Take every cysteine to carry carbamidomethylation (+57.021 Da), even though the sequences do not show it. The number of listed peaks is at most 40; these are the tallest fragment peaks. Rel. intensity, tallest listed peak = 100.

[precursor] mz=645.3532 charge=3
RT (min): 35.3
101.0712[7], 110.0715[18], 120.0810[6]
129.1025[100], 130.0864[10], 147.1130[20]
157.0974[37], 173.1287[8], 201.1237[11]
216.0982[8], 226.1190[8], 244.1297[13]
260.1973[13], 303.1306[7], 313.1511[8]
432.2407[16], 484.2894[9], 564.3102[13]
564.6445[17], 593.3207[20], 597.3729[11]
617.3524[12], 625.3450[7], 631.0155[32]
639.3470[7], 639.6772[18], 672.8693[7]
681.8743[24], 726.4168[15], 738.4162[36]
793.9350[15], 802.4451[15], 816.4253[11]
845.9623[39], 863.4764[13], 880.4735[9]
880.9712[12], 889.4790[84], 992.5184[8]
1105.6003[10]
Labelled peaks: a1 129.1025, y15²⁺ 889.4790, y14²⁺ 845.9623, b1 157.0974, y12²⁺ 738.4162, y11²⁺ 681.8743, y15³⁺ 593.3207, y1 147.1130, prec-NH3³⁺ 639.6772, imm. H 110.0715, y14³⁺+i 564.6445, y7²⁺ 432.2407, y13-NH3²⁺ 793.9350, y13²⁺ 802.4451, y6 726.4168, b2 244.1297, y14³⁺ 564.3102, y2 260.1973, y7 863.4764, y10²⁺ 617.3524, y15-NH3²⁺ 880.9712, internal IS 201.1237, y5 597.3729, y9 1105.6003, y1-NH3 130.0864, y4 484.2894, y15-H2O²⁺ 880.4735, b3-H2O 313.1511, internal SQ 216.0982, y8 992.5184, b2-H2O 226.1190, internal IS-CO 173.1287, imm. Q 101.0712, y11-H2O²⁺ 672.8693, internal SSQ 303.1306, prec-H2O³⁺ 639.3470
Best candidate: [Carbamyl]-LSSQIEKLEHEISHLK (99%)
PTMs: carbamylation on the N-terminus
Calculated mass: 1933.0269 Da
Mass error: +5.6 ppm
Protein match: Nucleoprotein TPR (TPR, P12270)
Protein's organism: Homo sapiens
Precursor neutral mass: 1933.038 Da
Order not fixed by the main ion series: S13-H14

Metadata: Taxonomy: Homo sapiens. Experimental condition: clinical group: histologically normal; time: fetal; material: ovary; extract: basic reversed-phase peptide fractionation; method: basic reversed-phase fractionation, LTQ Orbitrap Velos; fraction: 22. The sample was digested using trypsin. MS2 fragmentation method: HCD.